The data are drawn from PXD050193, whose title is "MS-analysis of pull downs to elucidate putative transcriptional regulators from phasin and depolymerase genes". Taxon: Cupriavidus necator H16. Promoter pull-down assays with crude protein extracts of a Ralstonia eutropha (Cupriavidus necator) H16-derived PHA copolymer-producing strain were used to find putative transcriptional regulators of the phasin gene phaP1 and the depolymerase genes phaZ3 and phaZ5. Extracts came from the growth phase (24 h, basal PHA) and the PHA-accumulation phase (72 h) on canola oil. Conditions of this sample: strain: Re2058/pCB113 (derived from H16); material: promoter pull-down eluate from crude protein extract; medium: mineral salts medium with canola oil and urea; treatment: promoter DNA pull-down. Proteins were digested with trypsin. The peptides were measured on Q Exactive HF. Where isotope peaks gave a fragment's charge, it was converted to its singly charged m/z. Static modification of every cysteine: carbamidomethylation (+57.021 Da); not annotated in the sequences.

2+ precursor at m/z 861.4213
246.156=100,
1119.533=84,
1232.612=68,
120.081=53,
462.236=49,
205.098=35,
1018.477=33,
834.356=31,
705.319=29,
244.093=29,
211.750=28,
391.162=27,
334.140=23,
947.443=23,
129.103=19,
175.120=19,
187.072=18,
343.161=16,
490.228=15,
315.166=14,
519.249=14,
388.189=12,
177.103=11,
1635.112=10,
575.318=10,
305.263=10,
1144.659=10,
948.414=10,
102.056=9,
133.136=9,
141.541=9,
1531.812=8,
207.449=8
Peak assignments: 102.056 (immonium E), 120.081 (immonium F), 175.120 (y1), 177.103 (a2), 187.072 (internal-GE), 205.098 (b2), 244.093 (internal-GEG), 246.156 (y2), 334.140 (b3), 343.161 (internal-GEGV), 391.162 (b4), 462.236 (y4), 490.228 (b5), 519.249 (y5), 705.319 (y7), 834.356 (y8), 947.443 (y9), 1018.477 (y10), 1119.533 (y11), 1232.612 (y12)
Peptide candidates:
- FGEGVITALEGEGTDAR	0.99
PTMs: none
Chemical formula: C73H116N20O28
Error: +0.7 ppm
Protein match: DNA 3'-5' helicase (uvrD2, Q0K842)
Position in protein: 742-758